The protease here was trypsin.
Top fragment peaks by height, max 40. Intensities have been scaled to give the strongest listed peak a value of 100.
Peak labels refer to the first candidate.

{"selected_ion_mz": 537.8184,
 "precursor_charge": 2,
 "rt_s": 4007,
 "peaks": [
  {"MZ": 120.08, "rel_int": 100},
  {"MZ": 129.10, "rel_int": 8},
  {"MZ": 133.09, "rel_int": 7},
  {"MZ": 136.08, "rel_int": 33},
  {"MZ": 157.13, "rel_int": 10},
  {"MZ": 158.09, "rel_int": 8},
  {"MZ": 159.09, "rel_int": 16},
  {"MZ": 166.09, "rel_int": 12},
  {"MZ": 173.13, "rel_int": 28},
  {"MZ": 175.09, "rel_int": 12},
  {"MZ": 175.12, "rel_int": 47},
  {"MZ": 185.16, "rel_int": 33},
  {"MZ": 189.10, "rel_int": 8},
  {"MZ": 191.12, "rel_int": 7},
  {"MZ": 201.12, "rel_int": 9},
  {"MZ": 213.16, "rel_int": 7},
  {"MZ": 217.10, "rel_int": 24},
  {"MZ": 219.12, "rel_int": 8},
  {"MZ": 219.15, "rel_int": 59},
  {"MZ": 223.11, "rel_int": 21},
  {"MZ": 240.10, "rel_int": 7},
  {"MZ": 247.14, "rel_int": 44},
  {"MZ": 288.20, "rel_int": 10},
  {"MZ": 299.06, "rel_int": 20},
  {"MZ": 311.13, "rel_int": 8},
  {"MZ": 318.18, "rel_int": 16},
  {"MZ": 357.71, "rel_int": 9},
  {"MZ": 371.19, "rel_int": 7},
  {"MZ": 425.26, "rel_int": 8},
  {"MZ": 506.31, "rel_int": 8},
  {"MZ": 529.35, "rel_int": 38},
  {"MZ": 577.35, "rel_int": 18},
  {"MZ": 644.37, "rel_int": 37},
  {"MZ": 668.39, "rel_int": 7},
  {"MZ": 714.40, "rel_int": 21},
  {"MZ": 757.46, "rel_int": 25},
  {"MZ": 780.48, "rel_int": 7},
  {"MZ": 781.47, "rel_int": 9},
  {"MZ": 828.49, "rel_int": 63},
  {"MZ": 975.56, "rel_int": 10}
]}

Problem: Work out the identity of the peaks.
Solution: 120.08 is immonium F, 158.09 is y1-NH3, 175.12 is y1, 185.16 is internal IV-CO, 213.16 is internal IV, 219.15 is a2, 247.14 is b2, 318.18 is b3, 371.19 is internal AIDA, 529.35 is y5, 644.37 is y6, 757.46 is y7, 828.49 is y8, 975.56 is y9

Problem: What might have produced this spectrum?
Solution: VFAIDAAIVR
Probability: 0.99

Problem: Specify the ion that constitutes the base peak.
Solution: The peak at m/z 120.08 is the ion immonium F, which here means the immonium ion of phenylalanine.

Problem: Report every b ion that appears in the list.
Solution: b2 and b3.

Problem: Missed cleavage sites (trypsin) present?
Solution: None were missed.

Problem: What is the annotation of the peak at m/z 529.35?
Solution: At m/z 529.35: y5, corresponding to the last 5 residues (AAIVR), charge 1+.